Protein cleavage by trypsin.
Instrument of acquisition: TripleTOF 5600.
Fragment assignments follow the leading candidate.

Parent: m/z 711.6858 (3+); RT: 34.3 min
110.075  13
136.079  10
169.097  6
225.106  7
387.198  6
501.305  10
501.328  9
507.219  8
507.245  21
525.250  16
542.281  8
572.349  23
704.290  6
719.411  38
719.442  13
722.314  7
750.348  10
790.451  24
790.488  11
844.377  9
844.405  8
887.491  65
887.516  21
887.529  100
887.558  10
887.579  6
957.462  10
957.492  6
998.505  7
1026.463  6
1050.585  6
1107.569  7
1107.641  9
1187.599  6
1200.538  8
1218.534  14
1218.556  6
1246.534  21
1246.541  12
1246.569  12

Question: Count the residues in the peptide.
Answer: The peptide has 19 residues.

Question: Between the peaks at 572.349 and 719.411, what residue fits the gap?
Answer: They sit 147.062 apart, and that matches phenylalanine (F) (residue mass 147.068).

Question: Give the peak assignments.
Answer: y_6 (719.411), y_7 (790.451), y_5 (572.349), y_8 (887.516), b_11 (1246.534), b_5 (525.250), a_11 (1218.534), a_1 (110.075), y_4 (501.305), b_7-18 (750.348), b_5-18 (507.219), b_2 (225.106), y_10 (1107.569), y_18^2 (998.505), b_9 (1026.463), y_9 (1050.585), int PAFA (387.198)

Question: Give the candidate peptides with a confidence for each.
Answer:
#1 HSNSVKDEEGYPAFALVNR [firm]

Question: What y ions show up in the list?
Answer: y4, y5, y6, y7, y8, y9, y10 and y18.

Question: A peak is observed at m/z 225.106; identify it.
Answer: The peak at m/z 225.106 is b_2: the first 2 residues (HS), charge 1+.

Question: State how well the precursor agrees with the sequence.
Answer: The calculated value is m/z 711.6835, and the resulting error is +3.2 ppm.